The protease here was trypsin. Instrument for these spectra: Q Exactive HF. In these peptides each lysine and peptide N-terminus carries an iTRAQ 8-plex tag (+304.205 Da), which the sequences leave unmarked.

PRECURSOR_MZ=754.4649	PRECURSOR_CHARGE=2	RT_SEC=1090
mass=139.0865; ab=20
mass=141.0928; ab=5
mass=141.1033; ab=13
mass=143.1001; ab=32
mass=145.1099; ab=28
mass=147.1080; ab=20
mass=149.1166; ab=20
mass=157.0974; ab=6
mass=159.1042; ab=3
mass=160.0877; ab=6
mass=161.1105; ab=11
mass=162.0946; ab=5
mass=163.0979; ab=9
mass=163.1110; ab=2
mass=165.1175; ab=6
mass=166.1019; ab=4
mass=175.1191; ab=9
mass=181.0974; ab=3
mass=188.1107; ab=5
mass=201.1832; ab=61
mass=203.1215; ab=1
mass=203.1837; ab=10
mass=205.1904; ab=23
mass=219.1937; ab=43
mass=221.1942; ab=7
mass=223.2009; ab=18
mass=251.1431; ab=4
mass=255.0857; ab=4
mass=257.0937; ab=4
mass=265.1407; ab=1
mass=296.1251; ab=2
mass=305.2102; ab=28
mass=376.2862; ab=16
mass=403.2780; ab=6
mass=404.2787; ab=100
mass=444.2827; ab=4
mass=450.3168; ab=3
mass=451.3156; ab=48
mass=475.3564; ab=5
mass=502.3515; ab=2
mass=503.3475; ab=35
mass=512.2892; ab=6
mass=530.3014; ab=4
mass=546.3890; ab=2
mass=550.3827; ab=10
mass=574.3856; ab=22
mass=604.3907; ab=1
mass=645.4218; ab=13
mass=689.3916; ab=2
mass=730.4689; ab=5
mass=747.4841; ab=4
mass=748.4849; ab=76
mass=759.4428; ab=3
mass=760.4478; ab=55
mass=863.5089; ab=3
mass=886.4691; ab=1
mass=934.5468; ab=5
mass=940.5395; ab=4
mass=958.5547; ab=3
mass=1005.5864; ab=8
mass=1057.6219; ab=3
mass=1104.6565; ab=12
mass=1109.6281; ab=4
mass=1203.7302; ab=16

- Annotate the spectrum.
  451.32 = y_1 +K | 550.38 = y_2 +V | 748.48 = y_4 +PT | 863.51 = y_5 +D | 934.55 = y_6 +A | 1005.59 = y_7 +A | 1104.66 = y_8 +V | 404.28 = b_1 +V | 503.35 = b_2 +V | 574.39 = b_3 +A | 645.42 = b_4 +A | 760.45 = b_5 +D | 958.55 = b_7 +PT | 1057.62 = b_8 +V | 730.47 = y_4-H2O | 940.54 = b_7-H2O | 376.29 = a_1 | 475.36 = a_2 | 546.39 = a_3 | 305.21 = cleaved tag

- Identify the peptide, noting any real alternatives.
  VVAADPTVK
Reliability: 99%

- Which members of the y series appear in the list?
  y1, y2, y4, y5, y6, y7 and y8.

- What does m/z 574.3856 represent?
  It is b_3 at m/z 574.3856: the first 3 residues (VVA), charge 1+.

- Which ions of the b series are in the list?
  b1, b2, b3, b4, b5, b7 and b8.

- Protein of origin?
  Trafficking from ER to golgi regulator (A0A3Q1FGV3), residues 148 to 156.